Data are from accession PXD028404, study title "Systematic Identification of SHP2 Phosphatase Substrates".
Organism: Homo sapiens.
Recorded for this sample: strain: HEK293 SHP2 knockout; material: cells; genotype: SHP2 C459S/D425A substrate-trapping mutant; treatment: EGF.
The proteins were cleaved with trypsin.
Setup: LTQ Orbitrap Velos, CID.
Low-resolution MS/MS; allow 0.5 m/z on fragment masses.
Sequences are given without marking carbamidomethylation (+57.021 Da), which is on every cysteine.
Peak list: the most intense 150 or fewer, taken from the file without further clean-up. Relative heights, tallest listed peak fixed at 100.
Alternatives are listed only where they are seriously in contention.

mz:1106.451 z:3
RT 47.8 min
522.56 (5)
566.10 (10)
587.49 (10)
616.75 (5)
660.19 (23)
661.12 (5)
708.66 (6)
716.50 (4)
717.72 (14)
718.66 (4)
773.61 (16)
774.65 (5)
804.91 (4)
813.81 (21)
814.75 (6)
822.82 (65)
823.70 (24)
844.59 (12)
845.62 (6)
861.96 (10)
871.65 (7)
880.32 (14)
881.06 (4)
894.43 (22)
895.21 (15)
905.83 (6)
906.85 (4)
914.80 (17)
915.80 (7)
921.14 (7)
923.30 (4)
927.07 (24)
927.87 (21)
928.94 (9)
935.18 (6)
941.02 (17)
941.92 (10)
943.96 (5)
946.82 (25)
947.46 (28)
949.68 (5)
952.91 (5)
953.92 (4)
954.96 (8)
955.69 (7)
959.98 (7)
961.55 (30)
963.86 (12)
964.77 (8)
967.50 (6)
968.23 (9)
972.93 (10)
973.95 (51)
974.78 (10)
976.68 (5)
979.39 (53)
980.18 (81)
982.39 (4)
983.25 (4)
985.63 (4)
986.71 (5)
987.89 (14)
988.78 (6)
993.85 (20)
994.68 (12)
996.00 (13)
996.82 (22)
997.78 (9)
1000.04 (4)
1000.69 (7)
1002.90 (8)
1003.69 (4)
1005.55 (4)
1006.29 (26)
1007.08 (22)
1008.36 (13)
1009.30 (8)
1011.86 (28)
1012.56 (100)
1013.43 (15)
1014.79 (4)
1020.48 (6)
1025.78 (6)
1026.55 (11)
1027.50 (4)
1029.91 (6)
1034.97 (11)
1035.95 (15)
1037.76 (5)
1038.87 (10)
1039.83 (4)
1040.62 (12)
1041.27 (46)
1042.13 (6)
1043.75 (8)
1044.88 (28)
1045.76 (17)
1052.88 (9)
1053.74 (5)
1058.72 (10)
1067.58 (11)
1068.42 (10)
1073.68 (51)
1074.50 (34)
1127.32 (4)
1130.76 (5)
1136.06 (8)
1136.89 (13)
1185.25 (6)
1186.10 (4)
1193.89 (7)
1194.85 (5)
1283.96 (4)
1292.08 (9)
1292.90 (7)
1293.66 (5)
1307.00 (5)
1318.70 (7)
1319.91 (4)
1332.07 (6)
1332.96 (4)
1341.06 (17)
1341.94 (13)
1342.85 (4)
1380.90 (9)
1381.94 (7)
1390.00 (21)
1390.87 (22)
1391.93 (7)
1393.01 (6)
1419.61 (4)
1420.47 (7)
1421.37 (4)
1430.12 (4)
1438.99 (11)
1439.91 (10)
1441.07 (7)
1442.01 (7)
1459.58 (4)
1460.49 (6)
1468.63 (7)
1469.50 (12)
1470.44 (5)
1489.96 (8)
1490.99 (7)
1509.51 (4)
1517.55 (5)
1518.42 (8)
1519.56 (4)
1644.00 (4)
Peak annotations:
y5	587.49
y6	716.50
y14(2+)	717.72
y16(2+)	822.82
y8	844.59
y8 iso1	845.62
y17(2+)	880.32
y18(2+)	963.86
y26-H3PO4(3+)	980.18
y19-H3PO4(2+)	996.00
y27-H3PO4(3+) or y26(3+)	1012.56
y10-NH3	1026.55
y10-NH3 iso1	1027.50
b17-H2O(2+)	1034.97
y10 or b17(2+)	1043.75
y19(2+)	1044.88
parent-H3PO4(3+)	1073.68
y13	1318.70
y24(2+)	1390.00
y25(2+)	1438.99
y27-H3PO4(2+) or y26(2+)	1518.42
Call: IAPCPS(+79.97)QDS(+79.97)LYS(+79.97)DPLDSTSAQAGEGVQRK (confidence 85%); alternatively IAPCPS(+79.97)QDS(+79.97)LY(+79.97)SDPLDSTSAQAGEGVQRK (confidence 10%)
Formula: C128H208N37O58P3S
Theoretical neutral mass: 3316.3398 Da
Bond coverage: 11 of 28
From protein: Docking protein 1 (DOK1, Q99704)
Position in protein: 305-333
Species: Homo sapiens
Neutral mass: 3316.331 Da
Residues whose order the peaks leave open: I1-C4, S6-L10, P14-L15, S17-Q21, A22-G23, G25-K29